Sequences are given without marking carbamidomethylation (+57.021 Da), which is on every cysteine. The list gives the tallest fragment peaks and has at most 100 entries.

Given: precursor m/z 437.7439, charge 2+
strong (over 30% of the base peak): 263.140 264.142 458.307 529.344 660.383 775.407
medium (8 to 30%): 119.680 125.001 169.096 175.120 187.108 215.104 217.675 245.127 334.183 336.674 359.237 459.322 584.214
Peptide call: VDMAVALR (confident, 99%)
Chemical formula: C37H67N11O11S | Precursor mass error: -1.1 ppm | Peptide ends: one end was not made by the enzyme | Order not fixed by the main ion series: A6-L7
Fragment ions: y6 660.383; y5 529.344; y7 775.407; y4 458.307; a2 187.108; b2 215.104; y1 175.120; y3 359.237

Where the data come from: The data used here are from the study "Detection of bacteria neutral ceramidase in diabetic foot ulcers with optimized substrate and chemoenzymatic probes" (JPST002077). The sample is from Pseudomonas aeruginosa PAO1. The sample: strain: PAO1. Digestion was done with trypsin.